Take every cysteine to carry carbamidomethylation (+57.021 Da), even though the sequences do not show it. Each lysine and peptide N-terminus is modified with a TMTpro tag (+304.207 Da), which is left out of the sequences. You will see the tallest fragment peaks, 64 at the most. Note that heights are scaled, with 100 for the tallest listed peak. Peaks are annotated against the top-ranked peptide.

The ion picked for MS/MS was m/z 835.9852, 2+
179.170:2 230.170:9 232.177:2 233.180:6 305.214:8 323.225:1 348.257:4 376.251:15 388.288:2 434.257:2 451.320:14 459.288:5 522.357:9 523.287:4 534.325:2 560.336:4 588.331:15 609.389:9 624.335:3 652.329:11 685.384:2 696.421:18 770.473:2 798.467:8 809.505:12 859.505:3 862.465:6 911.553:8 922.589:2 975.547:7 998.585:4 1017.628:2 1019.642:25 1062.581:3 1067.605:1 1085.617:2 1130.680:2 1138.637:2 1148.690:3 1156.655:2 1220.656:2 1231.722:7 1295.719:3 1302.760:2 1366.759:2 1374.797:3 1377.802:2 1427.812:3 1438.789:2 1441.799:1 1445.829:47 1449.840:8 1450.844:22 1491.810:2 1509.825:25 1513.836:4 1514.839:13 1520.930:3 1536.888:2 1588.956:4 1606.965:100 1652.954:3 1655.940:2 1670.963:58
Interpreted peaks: 451.320 (y1), 522.357 (y2), 609.389 (y3), 696.421 (y4), 809.505 (y5), 922.589 (y6), 1019.642 (y7), 1148.690 (y8), 1295.719 (y9), 376.251 (b1), 523.287 (b2), 652.329 (b3), 862.465 (b5), 975.547 (b6), 1062.581 (b7), 1220.656 (b9), 1130.680 (y8-H2O), 1231.722 (y9-CH4SO), 459.288 (b2-CH4SO), 588.331 (b3-CH4SO), 685.384 (b4-CH4SO), 798.467 (b5-CH4SO), 911.553 (b6-CH4SO), 998.585 (b7-CH4SO), 1085.617 (b8-CH4SO), 1156.655 (b9-CH4SO), 348.257 (a1), 624.335 (a3), 1670.963 (precursor), 305.214 (tag ion)
Top hit: AM(ox)EPILSSAK
Confidence: 99%
Modified residues: oxidation on M2; Theoretical neutral mass: 1669.9570 Da; Error: -0.7 ppm; Cleavages seen: 9 of 9; Protein: Talin-1 isoform X1 (TLN1, A0A9F2WIY9); Observed mass: 1669.956 Da; Order not fixed by the main ion series: none

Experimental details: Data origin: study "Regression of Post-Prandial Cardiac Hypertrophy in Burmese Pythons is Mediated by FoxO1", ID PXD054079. Derived from Python bivittatus. Sample conditions: material: heart ventricle tissue; mixed: pooled feeding timepoints (TMT multiplex). For digestion, trypsin was used. Spectrometer: Q Exactive HF-X. These are deconvoluted peaks, so an ion of higher charge, the precursor included, can appear at its 1+ m/z.